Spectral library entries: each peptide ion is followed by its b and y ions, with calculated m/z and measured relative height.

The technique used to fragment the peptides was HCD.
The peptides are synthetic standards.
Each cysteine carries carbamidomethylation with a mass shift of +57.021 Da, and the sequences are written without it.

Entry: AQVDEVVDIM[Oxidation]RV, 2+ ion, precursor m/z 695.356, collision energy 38
x=200.103 y=1000 [b2] / x=274.187 y=55 [y2] / x=299.171 y=82 [b3] / x=414.198 y=30 [b4] / x=421.223 y=43 [y3] / x=534.307 y=130 [y4] / x=543.241 y=34 [b5] / x=649.334 y=188 [y5]
x=748.402 y=230 [y6] / x=847.471 y=115 [y7] / x=976.513 y=66 [y8] / x=1091.540 y=137 [y9] / x=1190.609 y=88 [y10]

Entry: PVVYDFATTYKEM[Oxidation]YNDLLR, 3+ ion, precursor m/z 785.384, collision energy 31
x=175.119 y=104 [y1] / x=197.128 y=1000 [b2] / x=288.203 y=33 [y2] / x=296.197 y=292 [b3] / x=401.287 y=169 [y3] / x=459.260 y=23 [b4] / x=516.314 y=34 [y4] / x=574.287 y=62 [b5]
x=599.300 y=66 [y9^2+] / x=630.357 y=65 [y5] / x=680.832 y=36 [y10^2+] / x=721.356 y=14 [b6] / x=731.356 y=35 [y11^2+] / x=781.880 y=135 [y12^2+] / x=792.393 y=16 [b7] / x=793.420 y=98 [y6]
x=817.398 y=113 [y13^2+] / x=890.932 y=169 [y14^2+] / x=940.456 y=83 [y7] / x=948.446 y=184 [y15^2+] / x=1029.978 y=360 [y16^2+] / x=1069.498 y=145 [y8] / x=1079.512 y=402 [y17^2+] / x=1129.046 y=81 [y18^2+]
x=1197.593 y=97 [y9] / x=1360.657 y=99 [y10] / x=1461.704 y=53 [y11] / x=1562.752 y=65 [y12] / x=1633.789 y=19 [y13]

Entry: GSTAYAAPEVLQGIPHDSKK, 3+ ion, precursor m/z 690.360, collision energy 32
x=145.061 y=49 [b2] / x=147.113 y=187 [y1] / x=246.108 y=49 [b3] / x=275.208 y=43 [y2] / x=317.146 y=154 [b4] / x=356.193 y=76 [y6^2+] / x=362.240 y=109 [y3] / x=477.267 y=88 [y4]
x=480.209 y=43 [b5] / x=611.351 y=69 [y11^2+] / x=614.326 y=72 [y5] / x=675.872 y=33 [y12^2+] / x=711.378 y=1000 [y6] / x=724.399 y=955 [y13^2+] / x=759.917 y=444 [y14^2+] / x=795.436 y=296 [y15^2+]
x=824.462 y=54 [y7] / x=876.968 y=237 [y16^2+] / x=881.484 y=315 [y8] / x=912.486 y=108 [y17^2+] / x=1009.543 y=126 [y9] / x=1122.627 y=202 [y10] / x=1221.695 y=69 [y11] / x=1447.790 y=107 [y13]

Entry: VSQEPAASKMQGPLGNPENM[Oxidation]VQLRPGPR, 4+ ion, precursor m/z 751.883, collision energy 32
x=175.119 y=285 [y1] / x=187.108 y=157 [b2] / x=272.172 y=99 [y2] / x=315.166 y=177 [b3] / x=426.246 y=133 [y4] / x=444.209 y=224 [b4] / x=592.322 y=65 [y10^2+] / x=597.649 y=66 [y16^3+]
x=612.299 y=75 [b6] / x=705.370 y=260 [y12^2+] / x=745.721 y=82 [y20^3+] / x=762.391 y=80 [y13^2+] / x=774.732 y=82 [y21^3+] / x=790.902 y=353 [y14^2+] / x=798.396 y=146 [b16^2+] / x=798.411 y=146 [y22^3+]
x=822.090 y=107 [y23^3+] / x=854.441 y=1000 [y24^3+] / x=895.970 y=278 [y16^2+] / x=897.455 y=192 [y25^3+] / x=911.444 y=91 [b18^2+] / x=924.481 y=436 [y17^2+] / x=988.510 y=262 [y18^2+] / x=1054.030 y=373 [y19^2+]

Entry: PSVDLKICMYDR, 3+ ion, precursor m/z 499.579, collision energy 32
x=175.119 y=401 [y1] / x=185.092 y=366 [b2] / x=284.160 y=50 [b3] / x=290.146 y=63 [y2] / x=320.687 y=18 [b6^2+] / x=372.644 y=46 [y5^2+] / x=377.229 y=30 [b7^2+] / x=399.187 y=313 [b4]
x=429.186 y=33 [y6^2+] / x=453.209 y=187 [y3] / x=457.244 y=14 [b8^2+] / x=493.233 y=407 [y7^2+] / x=512.271 y=102 [b5] / x=549.775 y=527 [y8^2+] / x=584.250 y=310 [y4] / x=607.289 y=389 [y9^2+]
x=640.366 y=56 [b6] / x=656.823 y=287 [y10^2+] / x=661.810 y=14 [b11^2+] / x=700.339 y=907 [y11^2+] / x=744.280 y=1000 [y5] / x=753.451 y=8 [b7] / x=857.364 y=890 [y6] / x=985.459 y=258 [y7]
x=1098.543 y=62 [y8] / x=1213.570 y=113 [y9]

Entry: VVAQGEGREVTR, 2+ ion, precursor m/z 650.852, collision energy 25
x=175.119 y=1000 [y1] / x=199.144 y=574 [b2] / x=270.181 y=139 [b3] / x=359.204 y=578 [y6^2+] / x=375.235 y=713 [y3] / x=452.236 y=112 [y8^2+] / x=504.278 y=134 [y4] / x=551.784 y=347 [y10^2+]
x=563.796 y=99 [b11^2+] / x=584.304 y=136 [b6] / x=641.325 y=108 [b7] / x=717.400 y=590 [y6] / x=926.469 y=583 [b9] / x=1025.537 y=140 [b10] / x=1126.585 y=642 [b11]

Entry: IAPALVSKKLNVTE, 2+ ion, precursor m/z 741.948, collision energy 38
x=148.060 y=103 [y1] / x=185.128 y=236 [b2] / x=249.108 y=352 [y2] / x=282.181 y=1000 [b3] / x=348.177 y=16 [y3] / x=353.218 y=159 [b4] / x=459.766 y=17 [y8^2+] / x=462.219 y=9 [y4]
x=466.302 y=44 [b5] / x=509.301 y=37 [y9^2+] / x=565.371 y=24 [b6] / x=565.843 y=69 [y10^2+] / x=575.304 y=15 [y5] / x=601.361 y=48 [y11^2+] / x=649.888 y=193 [y12^2+] / x=652.403 y=34 [b7]
x=685.406 y=43 [y13^2+] / x=703.398 y=135 [y6] / x=831.493 y=84 [y7] / x=908.593 y=14 [b9] / x=918.525 y=271 [y8] / x=1017.594 y=180 [y9] / x=1130.678 y=70 [y10] / x=1201.715 y=54 [y11]
x=1298.768 y=38 [y12]

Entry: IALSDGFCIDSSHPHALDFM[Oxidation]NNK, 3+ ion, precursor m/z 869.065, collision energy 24
x=147.113 y=33 [y1] / x=185.128 y=933 [b2] / x=261.156 y=32 [y2] / x=298.213 y=294 [b3] / x=385.245 y=115 [b4] / x=500.271 y=134 [b5] / x=557.293 y=27 [b6] / x=601.785 y=146 [y10^2+]
x=669.302 y=131 [y5] / x=670.314 y=71 [y11^2+] / x=704.361 y=61 [b7] / x=757.346 y=183 [y13^2+] / x=784.329 y=59 [y6] / x=814.860 y=271 [y14^2+] / x=864.392 y=60 [b8] / x=871.402 y=203 [y15^2+]
x=897.413 y=61 [y7] / x=951.417 y=588 [y16^2+] / x=968.451 y=46 [y8] / x=968.947 y=51 [b18^2+] / x=977.476 y=32 [b9] / x=1024.951 y=211 [y17^2+] / x=1053.462 y=612 [y18^2+] / x=1092.503 y=34 [b10]
x=1110.975 y=430 [y19^2+] / x=1154.491 y=1000 [y20^2+] / x=1179.535 y=63 [b11] / x=1202.562 y=199 [y10] / x=1211.034 y=389 [y21^2+] / x=1246.552 y=165 [y22^2+] / x=1513.685 y=44 [y13]

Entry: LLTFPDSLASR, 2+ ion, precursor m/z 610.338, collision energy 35
x=175.119 y=509 [y1] / x=227.175 y=532 [b2] / x=262.151 y=105 [y2] / x=328.223 y=208 [b3] / x=333.188 y=62 [y3] / x=373.196 y=322 [y7^2+] / x=446.730 y=76 [y8^2+] / x=533.304 y=338 [y5]
x=648.331 y=110 [y6] / x=745.384 y=1000 [y7] / x=892.452 y=210 [y8] / x=993.500 y=391 [y9] / x=1106.584 y=74 [y10]

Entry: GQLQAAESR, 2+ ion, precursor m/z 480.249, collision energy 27
x=175.119 y=21 [y1] / x=186.087 y=1000 [b2] / x=231.619 y=4 [y4^2+] / x=262.151 y=167 [y2] / x=299.171 y=238 [b3] / x=331.167 y=42 [y6^2+] / x=387.709 y=182 [y7^2+] / x=391.194 y=113 [y3]
x=427.230 y=28 [b4] / x=451.738 y=9 [y8^2+] / x=462.231 y=338 [y4] / x=498.267 y=31 [b5] / x=533.268 y=797 [y5] / x=569.304 y=9 [b6] / x=661.326 y=686 [y6] / x=698.347 y=4 [b7]
x=774.410 y=633 [y7] / x=785.379 y=2 [b8]

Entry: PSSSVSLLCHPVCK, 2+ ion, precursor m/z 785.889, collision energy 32
x=147.113 y=98 [y1] / x=185.092 y=203 [b2] / x=272.124 y=124 [b3] / x=307.143 y=462 [y2] / x=359.156 y=212 [b4] / x=406.212 y=59 [y3] / x=458.225 y=63 [b5] / x=503.265 y=859 [y4]
x=534.761 y=37 [b10^2+] / x=545.257 y=74 [b6] / x=583.287 y=79 [b11^2+] / x=606.815 y=44 [y10^2+] / x=632.821 y=33 [b12^2+] / x=640.324 y=267 [y5] / x=650.331 y=44 [y11^2+] / x=658.341 y=47 [b7]
x=693.847 y=137 [y12^2+] / x=712.837 y=36 [b13^2+] / x=737.363 y=124 [y13^2+] / x=800.354 y=406 [y6] / x=913.438 y=505 [y7] / x=1026.522 y=252 [y8] / x=1068.514 y=165 [b10] / x=1113.554 y=1000 [y9]
x=1212.623 y=203 [y10] / x=1264.635 y=57 [b12] / x=1299.655 y=172 [y11] / x=1386.687 y=226 [y12] / x=1473.719 y=236 [y13]